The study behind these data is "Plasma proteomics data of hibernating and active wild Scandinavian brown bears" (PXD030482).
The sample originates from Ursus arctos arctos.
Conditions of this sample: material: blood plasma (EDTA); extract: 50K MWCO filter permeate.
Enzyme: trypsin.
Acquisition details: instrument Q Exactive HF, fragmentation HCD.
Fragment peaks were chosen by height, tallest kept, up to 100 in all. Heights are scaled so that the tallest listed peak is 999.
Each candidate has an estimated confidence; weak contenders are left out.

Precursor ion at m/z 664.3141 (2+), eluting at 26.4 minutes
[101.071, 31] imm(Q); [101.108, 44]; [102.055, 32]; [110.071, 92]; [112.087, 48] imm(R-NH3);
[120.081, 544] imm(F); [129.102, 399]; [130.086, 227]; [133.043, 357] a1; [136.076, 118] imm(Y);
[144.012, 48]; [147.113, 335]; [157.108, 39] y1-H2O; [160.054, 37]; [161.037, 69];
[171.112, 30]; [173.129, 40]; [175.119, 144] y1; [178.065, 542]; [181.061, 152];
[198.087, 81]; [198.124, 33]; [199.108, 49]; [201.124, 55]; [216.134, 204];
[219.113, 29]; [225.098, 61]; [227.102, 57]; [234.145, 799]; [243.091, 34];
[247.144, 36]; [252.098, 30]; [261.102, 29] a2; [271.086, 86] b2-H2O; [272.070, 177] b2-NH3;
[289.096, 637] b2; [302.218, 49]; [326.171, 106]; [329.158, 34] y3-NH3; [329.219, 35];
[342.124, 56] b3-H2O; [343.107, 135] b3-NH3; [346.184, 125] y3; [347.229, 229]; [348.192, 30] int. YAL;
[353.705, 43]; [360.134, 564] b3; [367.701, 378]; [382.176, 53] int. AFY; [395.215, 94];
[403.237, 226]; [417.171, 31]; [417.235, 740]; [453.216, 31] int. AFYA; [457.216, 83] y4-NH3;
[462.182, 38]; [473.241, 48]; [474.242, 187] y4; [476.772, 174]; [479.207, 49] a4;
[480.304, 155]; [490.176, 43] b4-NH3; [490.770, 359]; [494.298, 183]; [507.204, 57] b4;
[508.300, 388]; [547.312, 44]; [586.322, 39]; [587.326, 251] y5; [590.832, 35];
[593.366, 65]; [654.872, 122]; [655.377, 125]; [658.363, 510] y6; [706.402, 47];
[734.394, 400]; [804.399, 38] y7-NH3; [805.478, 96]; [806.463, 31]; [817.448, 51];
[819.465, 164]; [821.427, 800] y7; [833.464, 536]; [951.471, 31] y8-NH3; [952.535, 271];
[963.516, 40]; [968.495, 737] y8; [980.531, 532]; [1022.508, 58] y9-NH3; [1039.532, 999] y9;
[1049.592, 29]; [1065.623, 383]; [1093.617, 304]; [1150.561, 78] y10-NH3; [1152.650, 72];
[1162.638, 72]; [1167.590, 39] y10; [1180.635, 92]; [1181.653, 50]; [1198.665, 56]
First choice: C[+57.0215]QAFYALQGNR
Reliability: 99%
Theoretical neutral mass: 1326.6139 Da
Share of listed intensity explained: 41%
Cleavages seen: 9 of 10
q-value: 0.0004
Precursor neutral mass: 1326.614 Da
Residues the ladder does not order: G9-N10
Probably co-isolated: RTHLPEVFLSK (2+), giving 147.11 [y1] | 234.15 [y2] | 347.23 [y3] | 395.22 [b3] | 494.30 [y4] | 508.30 [b4] | 593.37 [y5] | 734.39 [b6] | 819.47 [y7] | 833.46 [b7] | 980.53 [b8] | 1093.62 [b9]